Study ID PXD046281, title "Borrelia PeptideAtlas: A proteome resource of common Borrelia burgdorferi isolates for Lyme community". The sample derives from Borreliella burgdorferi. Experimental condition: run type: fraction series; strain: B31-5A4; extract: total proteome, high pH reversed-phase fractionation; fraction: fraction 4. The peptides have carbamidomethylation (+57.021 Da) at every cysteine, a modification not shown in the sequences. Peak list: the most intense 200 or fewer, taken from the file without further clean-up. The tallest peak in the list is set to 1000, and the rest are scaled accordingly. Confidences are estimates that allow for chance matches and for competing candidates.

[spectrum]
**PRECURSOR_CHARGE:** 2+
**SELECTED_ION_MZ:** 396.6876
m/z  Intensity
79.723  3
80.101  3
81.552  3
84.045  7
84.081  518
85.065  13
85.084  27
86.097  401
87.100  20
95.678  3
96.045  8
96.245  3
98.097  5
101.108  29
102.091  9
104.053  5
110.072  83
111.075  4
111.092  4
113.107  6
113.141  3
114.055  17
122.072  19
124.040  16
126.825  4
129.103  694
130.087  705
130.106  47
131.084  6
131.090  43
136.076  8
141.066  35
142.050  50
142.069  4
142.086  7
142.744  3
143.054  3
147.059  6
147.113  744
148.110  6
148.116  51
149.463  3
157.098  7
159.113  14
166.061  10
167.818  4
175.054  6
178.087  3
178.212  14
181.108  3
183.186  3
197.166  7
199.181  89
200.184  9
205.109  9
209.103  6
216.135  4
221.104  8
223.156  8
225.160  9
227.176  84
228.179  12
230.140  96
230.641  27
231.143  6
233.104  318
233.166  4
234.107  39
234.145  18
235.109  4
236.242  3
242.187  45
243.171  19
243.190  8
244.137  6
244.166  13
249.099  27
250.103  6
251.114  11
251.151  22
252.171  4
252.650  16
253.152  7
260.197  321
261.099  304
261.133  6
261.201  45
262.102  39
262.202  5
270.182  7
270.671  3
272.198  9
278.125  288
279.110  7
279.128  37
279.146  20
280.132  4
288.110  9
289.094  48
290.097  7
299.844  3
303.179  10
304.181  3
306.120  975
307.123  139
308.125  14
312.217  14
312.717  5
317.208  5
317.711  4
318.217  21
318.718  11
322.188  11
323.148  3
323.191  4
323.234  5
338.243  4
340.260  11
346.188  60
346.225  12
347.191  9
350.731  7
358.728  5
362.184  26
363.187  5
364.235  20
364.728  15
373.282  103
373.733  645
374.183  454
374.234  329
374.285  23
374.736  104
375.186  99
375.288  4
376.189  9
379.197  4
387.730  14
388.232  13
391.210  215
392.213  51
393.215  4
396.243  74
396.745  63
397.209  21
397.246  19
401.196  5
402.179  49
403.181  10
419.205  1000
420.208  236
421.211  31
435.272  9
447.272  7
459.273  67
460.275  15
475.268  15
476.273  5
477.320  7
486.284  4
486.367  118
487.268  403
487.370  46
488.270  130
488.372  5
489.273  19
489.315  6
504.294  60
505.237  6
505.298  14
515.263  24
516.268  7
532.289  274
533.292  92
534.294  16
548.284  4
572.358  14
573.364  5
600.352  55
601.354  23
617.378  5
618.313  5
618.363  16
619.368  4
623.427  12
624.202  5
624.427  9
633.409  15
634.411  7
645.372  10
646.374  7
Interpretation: unassigned